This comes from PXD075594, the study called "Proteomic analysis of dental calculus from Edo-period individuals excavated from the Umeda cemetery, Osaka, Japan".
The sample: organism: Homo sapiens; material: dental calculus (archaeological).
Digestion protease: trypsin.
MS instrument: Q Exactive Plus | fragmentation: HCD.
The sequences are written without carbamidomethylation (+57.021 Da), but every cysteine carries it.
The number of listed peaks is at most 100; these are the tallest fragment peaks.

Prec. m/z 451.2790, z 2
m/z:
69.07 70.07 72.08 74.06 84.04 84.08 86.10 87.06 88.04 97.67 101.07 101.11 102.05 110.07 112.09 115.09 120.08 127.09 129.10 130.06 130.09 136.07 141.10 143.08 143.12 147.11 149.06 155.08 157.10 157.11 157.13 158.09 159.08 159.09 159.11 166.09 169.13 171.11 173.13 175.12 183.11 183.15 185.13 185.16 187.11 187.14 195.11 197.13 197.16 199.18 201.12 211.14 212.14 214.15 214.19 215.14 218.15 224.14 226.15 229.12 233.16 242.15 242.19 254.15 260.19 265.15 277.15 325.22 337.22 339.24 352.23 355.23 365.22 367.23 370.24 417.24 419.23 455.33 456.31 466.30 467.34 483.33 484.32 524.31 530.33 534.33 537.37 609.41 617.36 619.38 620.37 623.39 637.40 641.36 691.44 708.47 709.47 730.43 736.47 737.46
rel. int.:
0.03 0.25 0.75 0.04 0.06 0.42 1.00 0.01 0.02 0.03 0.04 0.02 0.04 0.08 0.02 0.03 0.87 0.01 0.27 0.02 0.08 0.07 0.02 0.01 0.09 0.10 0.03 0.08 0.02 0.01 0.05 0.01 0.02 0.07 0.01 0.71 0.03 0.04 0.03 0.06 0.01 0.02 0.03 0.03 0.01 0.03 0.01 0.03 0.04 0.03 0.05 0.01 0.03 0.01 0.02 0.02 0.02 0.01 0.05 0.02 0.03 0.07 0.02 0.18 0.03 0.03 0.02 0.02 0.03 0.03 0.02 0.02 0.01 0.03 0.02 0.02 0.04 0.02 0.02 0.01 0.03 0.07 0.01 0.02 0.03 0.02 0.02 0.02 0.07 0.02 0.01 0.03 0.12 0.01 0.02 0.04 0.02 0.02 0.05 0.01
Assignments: 166.09 = y1 +F; 265.15 = y2 +V; 419.23 = y4 +PG; 242.19 = b2 +KI; 370.24 = b3 +Q; 483.33 = b4 +L; 637.40 = b6 +PG; 736.47 = b7 +V; 352.23 = b3-H2O; 466.30 = b4-NH3; 233.16 = b4-H2O++; 620.37 = b6-NH3; 101.11 = a1; 214.19 = a2; 455.33 = a4; 609.41 = a6; 708.47 = a7; 127.09 = PG-CO internal; 129.10 = GV-CO internal; 155.08 = PG internal; 157.10 = GV internal; 183.15 = LP-CO internal; 211.14 = LP internal; 214.15 = IQ-CO internal; 242.15 = IQ internal; 254.15 = PGV internal; 355.23 = IQL internal; 367.23 = LPGV internal; 70.07 = Imm-P; 72.08 = Imm-V; 84.04 = Imm-Q-NH3; 84.08 = Imm-K-NH3; 86.10 = Imm-L/I; 101.07 = Imm-Q; 120.08 = Imm-F
Match: KIQLPGVF
Estimated probability: 0.90
Formula: C44H72N10O10 | Error: +0.2 ppm | Explained intensity: 73% | Observed mass: 900.543 Da